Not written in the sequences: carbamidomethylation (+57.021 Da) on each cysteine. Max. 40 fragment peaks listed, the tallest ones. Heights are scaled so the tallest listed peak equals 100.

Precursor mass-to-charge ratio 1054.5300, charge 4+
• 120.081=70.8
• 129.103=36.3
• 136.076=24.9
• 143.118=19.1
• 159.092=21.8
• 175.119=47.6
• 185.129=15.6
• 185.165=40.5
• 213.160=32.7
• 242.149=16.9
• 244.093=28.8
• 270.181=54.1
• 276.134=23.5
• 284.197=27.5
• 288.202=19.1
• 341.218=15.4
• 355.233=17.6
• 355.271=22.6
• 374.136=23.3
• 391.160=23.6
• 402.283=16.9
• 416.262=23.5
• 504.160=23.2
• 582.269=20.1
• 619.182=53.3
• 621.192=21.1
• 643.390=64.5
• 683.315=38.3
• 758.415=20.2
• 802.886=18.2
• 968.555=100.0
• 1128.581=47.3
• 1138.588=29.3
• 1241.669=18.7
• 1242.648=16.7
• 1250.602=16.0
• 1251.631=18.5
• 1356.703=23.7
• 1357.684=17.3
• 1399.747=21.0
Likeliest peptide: VLGILAMIDEGETDWKVIAINVDDPDAANYNDINDVKR [0.60]
Precursor neutral mass: 4214.091 Da
Fragment ions: 136.08 -> imm(Y), 159.09 -> imm(W), 175.12 -> y1, 185.17 -> a2, 213.16 -> b2, 270.18 -> b3, 284.20 -> int(LGI), 355.23 -> int(GILA), 402.28 -> y3, 683.32 -> y18^3, 802.89 -> y14^2, 1250.60 -> y10

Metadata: The origin of the sample is Homo sapiens. The sample: material: peripheral blood mononuclear cells; treatment: inflammatory stimulation plus dexamethasone; extract: cytoplasmic proteins. The proteins had been digested by trypsin. Fragmentation was carried out by HCD.